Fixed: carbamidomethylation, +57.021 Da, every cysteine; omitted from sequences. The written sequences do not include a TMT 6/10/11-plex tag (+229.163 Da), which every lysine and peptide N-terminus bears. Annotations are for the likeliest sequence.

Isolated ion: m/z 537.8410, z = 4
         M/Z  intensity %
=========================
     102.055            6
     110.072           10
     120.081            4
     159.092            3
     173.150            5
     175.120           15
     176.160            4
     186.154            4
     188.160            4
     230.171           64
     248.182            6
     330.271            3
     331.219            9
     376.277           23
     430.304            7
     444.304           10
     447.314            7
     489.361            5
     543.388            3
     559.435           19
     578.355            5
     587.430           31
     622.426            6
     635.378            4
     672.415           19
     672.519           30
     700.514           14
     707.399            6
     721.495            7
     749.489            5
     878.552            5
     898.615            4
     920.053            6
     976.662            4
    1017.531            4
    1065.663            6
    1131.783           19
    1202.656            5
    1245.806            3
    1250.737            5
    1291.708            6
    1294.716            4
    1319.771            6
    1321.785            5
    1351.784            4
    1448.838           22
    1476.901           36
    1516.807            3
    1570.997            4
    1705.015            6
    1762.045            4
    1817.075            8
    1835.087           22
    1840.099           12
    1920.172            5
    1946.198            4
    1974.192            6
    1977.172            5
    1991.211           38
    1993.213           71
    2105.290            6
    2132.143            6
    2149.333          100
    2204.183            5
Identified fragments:
376.28 → y1 +K
447.31 → y2 +A
578.36 → y3 +M
707.40 → y4 +E
1250.74 → y6 +WK
1351.78 → y7 +T
1448.84 → y8 +P
587.43 → b1 +K
700.51 → b2 +I
898.62 → b4 +PT
1571.00 → b7 +WKE
559.44 → a1
672.52 → a2
102.06 → immonium E
159.09 → immonium W
230.17 → tag ion
Sequences that fit:
1) KIPTWKEMAK [99%]
Modifications: only the fixed ones; Formula: C89[13C]16H174N18[15N]4O22S; Calculated mass: 2147.3312 Da; Mass error: +1.7 ppm; From protein: ADP-ribose glycohydrolase MACROD1 (MACROD1, Q9BQ69); Protein positions: 124-133; Species: Homo sapiens

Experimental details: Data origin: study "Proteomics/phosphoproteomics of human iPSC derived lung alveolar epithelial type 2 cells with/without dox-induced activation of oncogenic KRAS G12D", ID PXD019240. The sample analysed here came from Homo sapiens. Conditions of this sample: strain: iPSC line with NKX2-1 GFP and SFTPC tdTomato reporters; material: iPSC-derived alveolar epithelial type 2 cells; genotype: doxycycline-inducible KRAS G12D in AAVS1; extract: whole proteome; tmt mix: doxycycline vs vehicle. The protease here was trypsin. The mass spectrometer was Q Exactive HF-X. Charge deconvolution was applied to those fragments whose charge was readable.